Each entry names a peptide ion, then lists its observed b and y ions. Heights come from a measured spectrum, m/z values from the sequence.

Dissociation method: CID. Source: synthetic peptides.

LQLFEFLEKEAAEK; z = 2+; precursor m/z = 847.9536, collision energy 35
moz=727.382 ab=100 annotation=y12²⁺
moz=1064.562 ab=63 annotation=y9
moz=1340.673 ab=53 annotation=y11
moz=675.367 ab=50 annotation=y6
moz=1193.605 ab=47 annotation=y10
moz=804.410 ab=41 annotation=y7
moz=917.494 ab=41 annotation=y8
moz=1453.757 ab=38 annotation=y12
moz=547.272 ab=25 annotation=y5
moz=418.230 ab=23 annotation=y4
moz=670.840 ab=21 annotation=y11²⁺
moz=1277.678 ab=19 annotation=b10
moz=355.234 ab=19 annotation=b3
moz=791.412 ab=19 annotation=y13²⁺
moz=1020.540 ab=17 annotation=b8
moz=1419.752 ab=14 annotation=b12
moz=1548.794 ab=13 annotation=b13
moz=1348.715 ab=13 annotation=b11
moz=778.413 ab=12 annotation=b6
moz=347.193 ab=10 annotation=y3
moz=631.345 ab=10 annotation=b5
moz=891.497 ab=9 annotation=b7
moz=242.150 ab=9 annotation=b2
moz=502.302 ab=6 annotation=b4
moz=276.155 ab=4 annotation=y2
moz=597.306 ab=4 annotation=y10²⁺
moz=1148.635 ab=4 annotation=b9
moz=774.901 ab=2 annotation=b13²⁺
moz=710.380 ab=2 annotation=b12²⁺
moz=639.342 ab=1 annotation=b10²⁺
moz=459.251 ab=1 annotation=y8²⁺

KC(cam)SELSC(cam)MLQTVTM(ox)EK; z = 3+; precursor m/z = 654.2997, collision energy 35
moz=524.238 ab=100 annotation=y4
moz=619.272 ab=89 annotation=b10²⁺
moz=623.307 ab=77 annotation=y5
moz=724.355 ab=73 annotation=y6
moz=555.243 ab=71 annotation=b9²⁺
moz=852.413 ab=57 annotation=y7
moz=618.292 ab=51 annotation=b5
moz=719.330 ab=41 annotation=b12²⁺
moz=907.893 ab=37 annotation=b15²⁺
moz=843.372 ab=35 annotation=b14²⁺
moz=628.788 ab=34 annotation=y10²⁺
moz=669.796 ab=33 annotation=b11²⁺
moz=996.395 ab=33 annotation=b8
moz=769.854 ab=26 annotation=b13²⁺
moz=423.191 ab=22 annotation=y3
moz=705.324 ab=22 annotation=b6
moz=498.701 ab=19 annotation=b8²⁺
moz=426.710 ab=19 annotation=y7²⁺
moz=865.354 ab=19 annotation=b7
moz=1109.479 ab=19 annotation=b9
moz=965.497 ab=18 annotation=y8
moz=505.208 ab=16 annotation=b4
moz=276.155 ab=16 annotation=y2
moz=376.165 ab=13 annotation=b3
moz=483.252 ab=13 annotation=y8²⁺
moz=916.898 ab=12 annotation=y15²⁺
moz=433.181 ab=12 annotation=b7²⁺
moz=793.367 ab=11 annotation=y13²⁺
moz=672.304 ab=10 annotation=y11²⁺
moz=1237.537 ab=6 annotation=b10
moz=289.133 ab=5 annotation=b2
moz=353.165 ab=5 annotation=b6²⁺
moz=1096.538 ab=4 annotation=y9
moz=312.157 ab=3 annotation=y5²⁺
moz=362.681 ab=2 annotation=y6²⁺
moz=253.107 ab=2 annotation=b4²⁺
moz=212.099 ab=2 annotation=y3²⁺
moz=1343.600 ab=1 annotation=y11
moz=1256.568 ab=1 annotation=y10

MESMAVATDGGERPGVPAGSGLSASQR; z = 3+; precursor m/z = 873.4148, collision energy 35
moz=985.488 ab=100 annotation=y21²⁺
moz=949.969 ab=64 annotation=y20²⁺
moz=1035.022 ab=53 annotation=y22²⁺
moz=899.446 ab=46 annotation=y19²⁺
moz=841.932 ab=45 annotation=y18²⁺
moz=1179.577 ab=32 annotation=y25²⁺
moz=1030.528 ab=29 annotation=y11
moz=1070.541 ab=27 annotation=y23²⁺
moz=950.930 ab=26 annotation=b20²⁺
moz=1035.983 ab=24 annotation=b22²⁺
moz=642.339 ab=20 annotation=y14²⁺
moz=813.421 ab=20 annotation=y17²⁺
moz=720.305 ab=19 annotation=b7
moz=720.389 ab=19 annotation=y15²⁺
moz=794.858 ab=17 annotation=b16²⁺
moz=843.385 ab=16 annotation=b17²⁺
moz=515.767 ab=13 annotation=y11²⁺
moz=1136.061 ab=13 annotation=y24²⁺
moz=862.438 ab=11 annotation=y9
moz=649.268 ab=10 annotation=b6
moz=821.353 ab=9 annotation=b8
moz=805.416 ab=6 annotation=y8
moz=1335.567 ab=6 annotation=b13
moz=718.384 ab=6 annotation=y7
moz=936.380 ab=6 annotation=b9
moz=548.279 ab=6 annotation=y5
moz=668.287 ab=5 annotation=b13²⁺
moz=550.200 ab=5 annotation=b5
moz=348.122 ab=4 annotation=b3
moz=993.402 ab=4 annotation=b10
moz=1050.423 ab=4 annotation=b11
moz=1283.670 ab=4 annotation=y14
moz=1588.709 ab=4 annotation=b16
moz=745.324 ab=4 annotation=b15²⁺
moz=1129.596 ab=4 annotation=y12
moz=1079.499 ab=4 annotation=b23²⁺
moz=461.247 ab=3 annotation=y4
moz=933.475 ab=3 annotation=y10
moz=403.212 ab=3 annotation=y8²⁺
moz=979.441 ab=3 annotation=b21²⁺
moz=1186.617 ab=3 annotation=y13
moz=661.363 ab=3 annotation=y6
moz=390.210 ab=2 annotation=y3
moz=261.090 ab=2 annotation=b2
moz=467.241 ab=2 annotation=y10²⁺
moz=565.302 ab=2 annotation=y12²⁺
moz=303.178 ab=1 annotation=y2
moz=479.163 ab=1 annotation=b4
moz=907.414 ab=1 annotation=b19²⁺
moz=331.185 ab=1 annotation=y6²⁺
moz=1158.533 ab=1 annotation=b25²⁺
moz=1244.098 ab=1 annotation=y26²⁺
moz=274.643 ab=1 annotation=y5²⁺
moz=1439.771 ab=1 annotation=y15
moz=1489.641 ab=1 annotation=b15
moz=1685.762 ab=1 annotation=b17

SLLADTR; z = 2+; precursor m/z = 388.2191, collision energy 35
moz=575.315 ab=100 annotation=y5
moz=201.123 ab=41 annotation=b2
moz=462.231 ab=35 annotation=y4
moz=314.207 ab=22 annotation=b3
moz=276.167 ab=14 annotation=y2
moz=288.161 ab=12 annotation=y5²⁺
moz=500.271 ab=5 annotation=b5
moz=175.119 ab=2 annotation=y1
moz=344.703 ab=1 annotation=y6²⁺
moz=601.319 ab=1 annotation=b6
moz=391.194 ab=1 annotation=y3
moz=688.399 ab=1 annotation=y6

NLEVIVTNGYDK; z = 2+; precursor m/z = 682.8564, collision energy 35
moz=909.468 ab=100 annotation=y8
moz=796.384 ab=74 annotation=y7
moz=697.315 ab=58 annotation=y6
moz=1008.536 ab=53 annotation=y9
moz=1137.579 ab=47 annotation=y10
moz=456.245 ab=43 annotation=b4
moz=569.293 ab=40 annotation=y10²⁺
moz=569.329 ab=40 annotation=b5
moz=668.398 ab=34 annotation=b6
moz=357.177 ab=30 annotation=b3
moz=596.267 ab=30 annotation=y5
moz=769.445 ab=17 annotation=b7
moz=228.134 ab=17 annotation=b2
moz=482.225 ab=12 annotation=y4
moz=1103.573 ab=6 annotation=b10
moz=425.203 ab=5 annotation=y3
moz=940.510 ab=5 annotation=b9
moz=1218.600 ab=5 annotation=b11
moz=883.488 ab=4 annotation=b8
moz=262.140 ab=4 annotation=y2
moz=625.835 ab=3 annotation=y11²⁺
moz=455.237 ab=1 annotation=y8²⁺
moz=504.772 ab=1 annotation=y9²⁺
moz=398.695 ab=1 annotation=y7²⁺
moz=1250.663 ab=1 annotation=y11
moz=349.161 ab=1 annotation=y6²⁺

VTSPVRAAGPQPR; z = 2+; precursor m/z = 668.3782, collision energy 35
moz=640.378 ab=100 annotation=b6
moz=1064.585 ab=68 annotation=b11
moz=696.379 ab=57 annotation=y7
moz=625.342 ab=51 annotation=y6
moz=272.172 ab=32 annotation=y2
moz=568.320 ab=28 annotation=y11²⁺
moz=554.305 ab=27 annotation=y5
moz=839.473 ab=22 annotation=b9
moz=524.804 ab=21 annotation=y10²⁺
moz=497.283 ab=19 annotation=y4
moz=782.452 ab=18 annotation=b8
moz=618.844 ab=14 annotation=y12²⁺
moz=1161.637 ab=13 annotation=b12
moz=400.230 ab=11 annotation=y3
moz=356.211 ab=10 annotation=b7²⁺
moz=476.278 ab=10 annotation=y9²⁺
moz=581.322 ab=8 annotation=b12²⁺
moz=532.796 ab=7 annotation=b11²⁺
moz=1048.601 ab=7 annotation=y10
moz=313.174 ab=5 annotation=y6²⁺
moz=936.526 ab=5 annotation=b10
moz=711.415 ab=4 annotation=b7
moz=426.744 ab=3 annotation=y8²⁺
moz=288.155 ab=2 annotation=b3
moz=320.692 ab=1 annotation=b6²⁺